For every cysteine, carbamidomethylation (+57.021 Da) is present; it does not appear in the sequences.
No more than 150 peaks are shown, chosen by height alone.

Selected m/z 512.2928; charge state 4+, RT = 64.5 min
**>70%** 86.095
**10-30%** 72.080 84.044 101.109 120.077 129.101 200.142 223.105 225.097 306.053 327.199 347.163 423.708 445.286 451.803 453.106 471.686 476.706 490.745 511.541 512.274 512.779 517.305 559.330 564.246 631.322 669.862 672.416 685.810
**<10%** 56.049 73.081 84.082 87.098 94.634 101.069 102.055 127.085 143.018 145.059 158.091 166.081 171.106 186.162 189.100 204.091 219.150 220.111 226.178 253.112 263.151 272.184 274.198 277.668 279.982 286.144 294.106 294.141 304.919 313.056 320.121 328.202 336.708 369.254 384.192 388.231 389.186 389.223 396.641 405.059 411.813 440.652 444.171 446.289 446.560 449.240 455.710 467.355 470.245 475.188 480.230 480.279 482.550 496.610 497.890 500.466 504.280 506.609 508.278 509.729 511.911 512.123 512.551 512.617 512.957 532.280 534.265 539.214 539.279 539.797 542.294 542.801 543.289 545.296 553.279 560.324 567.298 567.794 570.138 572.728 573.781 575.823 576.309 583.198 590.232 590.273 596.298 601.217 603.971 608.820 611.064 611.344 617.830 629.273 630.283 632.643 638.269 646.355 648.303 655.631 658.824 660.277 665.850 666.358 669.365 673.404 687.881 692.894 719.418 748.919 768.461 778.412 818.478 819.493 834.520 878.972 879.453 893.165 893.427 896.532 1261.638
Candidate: LGVVNHVVEEGQLLNK[Carbamyl]VR
Posterior probability: 40%
Could also be: none of these (confidence 60%)
Neutral mass: 2045.142 Da
Explained peaks: imm. L/I = 86.095 | y4+ = 559.330 | b12++ = 631.322 | imm. E-H2O = 84.044 | y5+ = 672.416 | imm. V = 72.080 | y3+ = 445.286 | imm. Q = 101.069 | b13++ = 687.881 | y5++ = 336.708 | y7-NH3+ = 896.532 | imm. L/I isotope = 87.098 | y3+ isotope = 446.289 | b7+ = 719.418 | y1-NH3+ = 158.091 | b11++ = 567.298 | imm. E = 102.055 | b4+ = 369.254 | y4-NH3+ = 542.294 | b8+ = 818.478 | internal EEGQ = 444.171 | b11++ isotope = 567.794 | b12+ = 1261.638 | y6-NH3+ = 768.461

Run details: The biological material was derived from Morus alba. Recorded for this sample: material: suspension culture cells; extract: total protein, phenol extraction, tryptic digest. The digestion used trypsin. For these measurements the instrument was 6550 iFunnel Q-TOF LC/MS and fragmentation was done by CID.